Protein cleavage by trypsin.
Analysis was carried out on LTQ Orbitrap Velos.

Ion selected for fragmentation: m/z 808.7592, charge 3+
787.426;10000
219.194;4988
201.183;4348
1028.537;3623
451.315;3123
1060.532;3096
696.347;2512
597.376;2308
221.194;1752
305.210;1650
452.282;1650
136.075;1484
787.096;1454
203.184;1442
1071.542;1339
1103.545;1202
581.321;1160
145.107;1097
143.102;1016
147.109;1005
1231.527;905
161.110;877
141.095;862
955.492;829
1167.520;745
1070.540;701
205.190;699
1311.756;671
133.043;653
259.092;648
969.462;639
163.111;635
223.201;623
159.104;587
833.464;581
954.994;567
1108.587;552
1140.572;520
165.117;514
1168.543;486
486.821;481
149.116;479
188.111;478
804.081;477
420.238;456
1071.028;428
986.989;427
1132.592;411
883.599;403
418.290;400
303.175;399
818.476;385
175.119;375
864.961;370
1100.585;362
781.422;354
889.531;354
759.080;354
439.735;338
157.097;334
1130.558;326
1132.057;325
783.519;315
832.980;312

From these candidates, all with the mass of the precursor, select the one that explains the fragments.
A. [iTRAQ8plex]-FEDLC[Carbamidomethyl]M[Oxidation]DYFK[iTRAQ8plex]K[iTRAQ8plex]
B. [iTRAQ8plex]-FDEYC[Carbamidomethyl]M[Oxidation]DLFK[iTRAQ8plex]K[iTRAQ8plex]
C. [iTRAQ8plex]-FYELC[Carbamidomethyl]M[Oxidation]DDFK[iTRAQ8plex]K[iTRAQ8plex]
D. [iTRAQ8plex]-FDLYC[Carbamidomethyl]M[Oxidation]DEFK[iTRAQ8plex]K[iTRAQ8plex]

A fits best. Ion matches (b and y): 9 for A, 5 for B, 3 for C and 3 for D.

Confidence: high
Ion assignments: 133.043 is imm(C(cam)), 136.075 is imm(Y), 305.210 is whole tag, 451.315 is y1, 452.282 is b1, 581.321 is b2, 597.376 is y4(2+), 696.347 is b3, 787.426 is precursor-CH4SO(3+), 864.961 is y8(2+), 954.994 is y10-CH4SO(2+), 955.492 is y10-CH4SO(2+) iso1, 969.462 is b5, 986.989 is y10(2+), 1167.520 is b7-CH4SO, 1231.527 is b7